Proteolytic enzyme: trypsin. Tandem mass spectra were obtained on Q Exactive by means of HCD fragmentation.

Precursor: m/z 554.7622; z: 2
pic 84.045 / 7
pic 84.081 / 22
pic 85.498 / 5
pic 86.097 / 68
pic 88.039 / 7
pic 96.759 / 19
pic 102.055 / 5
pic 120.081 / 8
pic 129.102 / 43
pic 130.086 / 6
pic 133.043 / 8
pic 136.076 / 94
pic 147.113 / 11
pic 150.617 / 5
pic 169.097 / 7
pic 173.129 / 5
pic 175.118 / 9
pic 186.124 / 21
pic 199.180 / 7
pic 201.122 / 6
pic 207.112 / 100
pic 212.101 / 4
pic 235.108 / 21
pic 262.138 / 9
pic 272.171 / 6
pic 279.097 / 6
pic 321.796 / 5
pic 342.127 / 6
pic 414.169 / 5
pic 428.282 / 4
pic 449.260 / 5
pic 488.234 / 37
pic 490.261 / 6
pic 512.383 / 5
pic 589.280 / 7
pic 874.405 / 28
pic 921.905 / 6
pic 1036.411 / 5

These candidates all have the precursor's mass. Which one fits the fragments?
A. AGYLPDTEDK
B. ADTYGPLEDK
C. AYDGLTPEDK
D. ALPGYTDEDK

AYDGLTPEDK, candidate C. b and y ions matched to peaks: 2 for A, 2 for B, 6 for C and 3 for D.

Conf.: confident
Fragment assignments:
- y1 +K, 147.11
- y2 +D, 262.14
- y4 +PE, 488.23
- y5 +T, 589.28
- y8 +DGL, 874.41
- b2 +AY, 235.11
- y1-H2O, 129.10
- y1-NH3, 130.09
- a2, 207.11
- internal YD, 279.10
- internal PED, 342.13
- E-H2O immonium, 84.05
- K-NH3 immonium, 84.08
- L/I immonium, 86.10
- D immonium, 88.04
- E immonium, 102.06
- Y immonium, 136.08